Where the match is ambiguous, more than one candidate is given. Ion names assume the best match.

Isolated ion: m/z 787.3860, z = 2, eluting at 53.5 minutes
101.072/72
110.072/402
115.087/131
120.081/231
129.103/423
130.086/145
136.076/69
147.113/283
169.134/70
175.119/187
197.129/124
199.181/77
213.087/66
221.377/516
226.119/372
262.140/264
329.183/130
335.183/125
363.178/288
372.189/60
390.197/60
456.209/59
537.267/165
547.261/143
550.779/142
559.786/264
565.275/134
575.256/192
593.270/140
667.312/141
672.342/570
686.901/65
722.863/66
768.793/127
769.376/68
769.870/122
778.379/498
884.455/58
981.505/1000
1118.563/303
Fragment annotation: y1 (147.11), y2 (262.14), y3 (390.20), y4 (537.27), y7 (884.46), y8 (981.51), y9 (1118.56), y9 2+ (559.79), y11 2+ (672.34), y12 2+ (722.86), b4 (456.21), b5 (593.27), y1-H2O (129.10), y1-NH3 (130.09), y3-H2O (372.19), y9-H2O 2+ (550.78), b2-H2O (213.09), b5-H2O (575.26), a5 (565.28), prec-H2O 2+ (778.38), int(PQ) (226.12), int(PQH) (363.18), int(PQHPS) (547.26), imm. Q (101.07), imm. H (110.07), imm. F (120.08)
Interpretation: Q(deam)TPQHPSFLFQDK
Certainty: high, 99%
PTMs: deamidation on Q1
Elemental formula: C72H104N18O22
Calculated monoisotopic mass: 1572.7573 Da
Precursor error: +0.1 ppm
Share of listed intensity explained: 77%

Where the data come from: Organism of origin: Homo sapiens. Recorded for this sample: material: kidney tissue; method: LC-MS/MS, Q Exactive HF. Fragmentation was done with HCD.